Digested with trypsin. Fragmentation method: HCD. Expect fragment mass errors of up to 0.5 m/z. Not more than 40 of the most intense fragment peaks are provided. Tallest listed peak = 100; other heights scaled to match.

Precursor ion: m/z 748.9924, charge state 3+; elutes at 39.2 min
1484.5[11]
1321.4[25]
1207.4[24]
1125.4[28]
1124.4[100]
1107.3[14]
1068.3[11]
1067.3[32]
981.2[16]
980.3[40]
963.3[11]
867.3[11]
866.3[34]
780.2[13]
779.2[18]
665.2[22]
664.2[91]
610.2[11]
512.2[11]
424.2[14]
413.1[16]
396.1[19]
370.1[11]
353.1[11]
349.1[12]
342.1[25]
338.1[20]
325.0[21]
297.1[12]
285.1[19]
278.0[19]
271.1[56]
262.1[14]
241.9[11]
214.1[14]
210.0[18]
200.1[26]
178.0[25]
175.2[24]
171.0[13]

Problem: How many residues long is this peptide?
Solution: 20 residues in total.

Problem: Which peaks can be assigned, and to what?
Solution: 175.2 = y1; 271.1 = b3; 325.0 = b4-NH3; 338.1 = y2; 342.1 = b4; 349.1 = b8++; 396.1 = b5-NH3; 413.1 = b5; 512.2 = b6; 664.2 = y4; 665.2 = y4 isotope; 779.2 = y5; 866.3 = y6; 963.3 = y7-NH3; 980.3 = y7; 981.2 = y7 isotope; 1067.3 = y8; 1068.3 = y8 isotope; 1107.3 = y9-NH3; 1124.4 = y9; 1125.4 = y9 isotope

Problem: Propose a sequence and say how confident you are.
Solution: AAQAAVANYNM[Oxidation]GSNSDYYYR (prob. 0.99)

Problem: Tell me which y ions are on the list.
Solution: y1, y2, y4, y5, y6, y7, y8 and y9.

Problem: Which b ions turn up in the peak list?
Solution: b3, b4, b5, b6 and b8.